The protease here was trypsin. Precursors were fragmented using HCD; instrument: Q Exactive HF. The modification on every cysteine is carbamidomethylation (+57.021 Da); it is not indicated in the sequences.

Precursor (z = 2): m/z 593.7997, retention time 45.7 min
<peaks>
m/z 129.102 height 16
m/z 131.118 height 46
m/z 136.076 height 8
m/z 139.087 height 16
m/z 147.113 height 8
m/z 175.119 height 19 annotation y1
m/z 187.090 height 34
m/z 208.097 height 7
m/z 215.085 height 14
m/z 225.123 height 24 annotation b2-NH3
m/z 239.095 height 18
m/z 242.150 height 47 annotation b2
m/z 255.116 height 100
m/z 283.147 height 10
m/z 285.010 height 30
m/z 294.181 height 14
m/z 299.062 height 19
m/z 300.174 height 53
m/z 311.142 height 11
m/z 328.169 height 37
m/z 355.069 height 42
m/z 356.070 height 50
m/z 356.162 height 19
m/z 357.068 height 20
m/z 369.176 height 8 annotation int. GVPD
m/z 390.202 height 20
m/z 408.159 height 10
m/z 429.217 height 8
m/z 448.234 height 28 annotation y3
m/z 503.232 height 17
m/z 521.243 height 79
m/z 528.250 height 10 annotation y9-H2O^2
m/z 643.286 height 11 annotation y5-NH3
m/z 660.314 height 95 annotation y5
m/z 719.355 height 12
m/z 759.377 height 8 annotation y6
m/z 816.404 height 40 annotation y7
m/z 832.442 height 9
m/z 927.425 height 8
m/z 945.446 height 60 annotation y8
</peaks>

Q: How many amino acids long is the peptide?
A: 10 residues in total.

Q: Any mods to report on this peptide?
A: No, none to report.

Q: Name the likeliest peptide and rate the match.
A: LQEGVPDCIR 99%

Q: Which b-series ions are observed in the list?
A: b2.

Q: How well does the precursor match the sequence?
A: Expected m/z 593.7979; deviation +3.1 ppm.